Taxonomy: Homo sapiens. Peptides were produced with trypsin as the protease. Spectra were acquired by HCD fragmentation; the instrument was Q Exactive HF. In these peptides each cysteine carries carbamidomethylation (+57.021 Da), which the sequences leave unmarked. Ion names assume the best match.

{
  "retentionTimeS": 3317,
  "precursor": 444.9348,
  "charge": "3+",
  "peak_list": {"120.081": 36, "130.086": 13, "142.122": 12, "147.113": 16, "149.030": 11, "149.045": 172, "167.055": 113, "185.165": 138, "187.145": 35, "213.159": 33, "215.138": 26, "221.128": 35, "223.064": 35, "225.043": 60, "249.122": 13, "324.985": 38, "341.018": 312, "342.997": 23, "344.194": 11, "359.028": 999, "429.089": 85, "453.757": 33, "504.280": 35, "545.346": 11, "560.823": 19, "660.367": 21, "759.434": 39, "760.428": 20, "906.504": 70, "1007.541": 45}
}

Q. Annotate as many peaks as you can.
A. y1 at 147.113, y4 at 545.346, y5 at 660.367, y6 at 759.434, y7 at 906.504, y7(2+) at 453.757, y8 at 1007.541, y8(2+) at 504.280, y9(2+) at 560.823, b2 at 213.159, y1-NH3 at 130.086, a2 at 185.165, immonium F at 120.081

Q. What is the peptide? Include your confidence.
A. {"LVLTFVDRLQ(deam)K": 0.95}

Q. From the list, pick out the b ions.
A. b2.

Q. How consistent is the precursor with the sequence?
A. Expected m/z 444.9344; deviation +1.0 ppm.